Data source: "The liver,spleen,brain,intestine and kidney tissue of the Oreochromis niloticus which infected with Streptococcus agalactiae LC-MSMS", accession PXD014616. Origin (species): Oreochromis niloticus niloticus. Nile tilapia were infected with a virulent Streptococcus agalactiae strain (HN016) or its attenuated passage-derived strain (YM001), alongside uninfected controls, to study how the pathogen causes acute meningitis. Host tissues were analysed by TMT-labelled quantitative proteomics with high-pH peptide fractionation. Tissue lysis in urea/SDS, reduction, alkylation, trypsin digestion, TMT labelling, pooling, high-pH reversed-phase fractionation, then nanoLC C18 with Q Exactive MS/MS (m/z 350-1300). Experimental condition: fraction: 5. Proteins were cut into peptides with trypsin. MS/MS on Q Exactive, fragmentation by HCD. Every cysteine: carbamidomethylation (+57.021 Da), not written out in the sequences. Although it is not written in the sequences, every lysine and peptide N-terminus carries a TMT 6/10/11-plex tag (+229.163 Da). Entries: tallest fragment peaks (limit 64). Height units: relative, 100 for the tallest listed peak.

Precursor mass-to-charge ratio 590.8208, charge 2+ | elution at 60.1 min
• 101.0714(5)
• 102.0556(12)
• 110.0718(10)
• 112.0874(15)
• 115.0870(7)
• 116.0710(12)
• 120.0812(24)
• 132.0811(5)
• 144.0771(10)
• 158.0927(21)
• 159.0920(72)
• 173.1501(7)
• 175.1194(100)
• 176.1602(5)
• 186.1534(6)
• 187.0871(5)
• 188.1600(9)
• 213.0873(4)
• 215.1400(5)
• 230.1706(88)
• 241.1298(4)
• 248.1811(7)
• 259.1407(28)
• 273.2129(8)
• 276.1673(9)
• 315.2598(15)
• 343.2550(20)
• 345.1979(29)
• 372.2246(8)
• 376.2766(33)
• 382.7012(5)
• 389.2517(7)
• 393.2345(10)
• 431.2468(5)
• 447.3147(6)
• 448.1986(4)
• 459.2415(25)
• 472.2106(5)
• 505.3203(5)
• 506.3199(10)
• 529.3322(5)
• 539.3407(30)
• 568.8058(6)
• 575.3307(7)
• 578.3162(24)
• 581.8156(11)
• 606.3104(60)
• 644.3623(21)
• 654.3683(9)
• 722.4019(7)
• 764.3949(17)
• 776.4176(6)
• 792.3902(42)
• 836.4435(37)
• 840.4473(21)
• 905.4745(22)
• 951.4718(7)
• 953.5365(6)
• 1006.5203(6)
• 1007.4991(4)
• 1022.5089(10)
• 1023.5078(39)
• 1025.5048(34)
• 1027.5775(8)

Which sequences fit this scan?
DNFWLTR (confidence 0.99)

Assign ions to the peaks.
175.1194 is y1+ | 230.1706 is cleaved tag | 159.0920 is imm. W | 606.3104 is b3+ | 792.3902 is b4+ | 836.4435 is y6+ | 345.1979 is b1+ | 259.1407 is y2-NH3+ | 459.2415 is b2+ | 120.0812 is imm. F | 578.3162 is a3+ | 905.4745 is b5+ | 158.0927 is y1-NH3+ | 764.3949 is a4+ | 112.0874 is imm. R-NH3 | 581.8156 is prec-H2O++ | 276.1673 is y2+ | 372.2246 is y3-NH3+ | 575.3307 is y4+ | 389.2517 is y3+ | 722.4019 is y5+ | 1006.5203 is b6+ | 215.1400 is int(LT) | 431.2468 is a2+ | 448.1986 is int(NFW)

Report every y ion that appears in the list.
y1, y2, y3, y4, y5 and y6.

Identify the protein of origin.
Actin-related protein 2 (ACTR2, I3IY81), residues 374 to 380.